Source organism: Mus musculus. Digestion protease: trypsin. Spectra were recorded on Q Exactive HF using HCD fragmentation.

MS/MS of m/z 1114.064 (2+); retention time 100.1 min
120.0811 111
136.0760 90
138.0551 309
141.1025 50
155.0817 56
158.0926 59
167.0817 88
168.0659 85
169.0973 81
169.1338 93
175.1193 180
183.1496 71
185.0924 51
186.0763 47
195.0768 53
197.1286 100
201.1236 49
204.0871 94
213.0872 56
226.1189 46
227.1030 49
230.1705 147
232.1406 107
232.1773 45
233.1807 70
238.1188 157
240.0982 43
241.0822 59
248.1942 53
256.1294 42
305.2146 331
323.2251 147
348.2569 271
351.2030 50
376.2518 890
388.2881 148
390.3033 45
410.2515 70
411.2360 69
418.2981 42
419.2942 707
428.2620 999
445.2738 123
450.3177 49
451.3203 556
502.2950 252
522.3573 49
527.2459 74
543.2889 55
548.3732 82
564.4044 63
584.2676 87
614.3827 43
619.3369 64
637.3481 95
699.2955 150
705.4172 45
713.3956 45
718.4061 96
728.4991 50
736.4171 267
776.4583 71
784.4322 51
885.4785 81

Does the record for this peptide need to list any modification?
Yes: a TMTpro tag on the N-terminus and trioxidation on C2.

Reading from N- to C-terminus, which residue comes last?
Arginine, R.

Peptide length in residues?
Residue count: 19.

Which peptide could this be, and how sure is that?
1) [TMTpro]-AC[Trioxidation]GDSTLTQITAGLDPVGR (highly likely)

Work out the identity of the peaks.
- 158.0926: y1-NH3
- 175.1193: y1
- 232.1406: y2
- 305.2146: whole tag
- 348.2569: a1
- 376.2518: b1
- 410.2515: y4-H2O
- 411.2360: y4-NH3
- 428.2620: y4
- 527.2459: b2
- 543.2889: y5
- 584.2676: b3
- 699.2955: b4
- 713.3956: y7
- 784.4322: y8
- 885.4785: y9

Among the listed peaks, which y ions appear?
y1, y2, y4, y5, y7, y8 and y9.